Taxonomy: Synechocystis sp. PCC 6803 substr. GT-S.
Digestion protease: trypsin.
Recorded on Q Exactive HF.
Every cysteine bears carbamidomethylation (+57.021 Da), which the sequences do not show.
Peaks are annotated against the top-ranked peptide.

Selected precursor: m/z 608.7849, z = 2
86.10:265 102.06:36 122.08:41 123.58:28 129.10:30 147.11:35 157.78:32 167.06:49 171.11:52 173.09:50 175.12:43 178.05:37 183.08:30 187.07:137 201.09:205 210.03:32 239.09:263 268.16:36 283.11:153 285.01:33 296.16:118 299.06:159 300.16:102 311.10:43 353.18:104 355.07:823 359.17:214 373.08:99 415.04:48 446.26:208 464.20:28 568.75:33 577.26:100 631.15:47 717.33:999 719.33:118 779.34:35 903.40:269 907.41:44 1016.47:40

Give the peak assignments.
y1 +R (175.12); y6 (717.33); y6^2 (359.17); y8 +GE (903.40); b2 +EA (201.09); b2-H2O (183.08); b3-H2O (296.16); b4-H2O (353.18); a1 (102.06); a2 (173.09); int(LG) (171.11); int(GE) (187.07); int(LGE) (300.16); imm(L/I) (86.10)

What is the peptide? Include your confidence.
EALGEPGVCER (confidence 99%)

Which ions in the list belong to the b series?
b2.

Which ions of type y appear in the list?
y1, y6 and y8.

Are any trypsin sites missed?
No site was missed.